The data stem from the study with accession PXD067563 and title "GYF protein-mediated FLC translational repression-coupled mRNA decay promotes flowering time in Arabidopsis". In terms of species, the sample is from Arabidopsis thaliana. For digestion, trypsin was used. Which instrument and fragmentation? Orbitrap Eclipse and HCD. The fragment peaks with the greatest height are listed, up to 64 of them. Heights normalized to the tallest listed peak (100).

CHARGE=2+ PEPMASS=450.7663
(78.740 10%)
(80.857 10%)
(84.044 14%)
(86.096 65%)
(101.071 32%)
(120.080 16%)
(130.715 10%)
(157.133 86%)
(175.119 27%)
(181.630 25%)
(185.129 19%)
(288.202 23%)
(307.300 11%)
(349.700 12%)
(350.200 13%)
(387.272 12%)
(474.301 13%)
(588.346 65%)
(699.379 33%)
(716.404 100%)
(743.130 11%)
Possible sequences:
* ALQNSVLR (prob. 99%)
Mods: none
Chemical formula: C38H69N13O12
Calculated monoisotopic mass: 899.5189 Da
Mass error: -0.9 ppm
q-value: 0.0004
Explained peaks: 84.044: imm. Q-NH3; 86.096: imm. L/I; 101.071: imm. Q; 157.133: a(2); 175.119: y(1); 185.129: b(2); 288.202: y(2); 349.700: y(6)-H2O^2; 387.272: y(3); 474.301: y(4); 588.346: y(5); 699.379: y(6)-NH3; 716.404: y(6)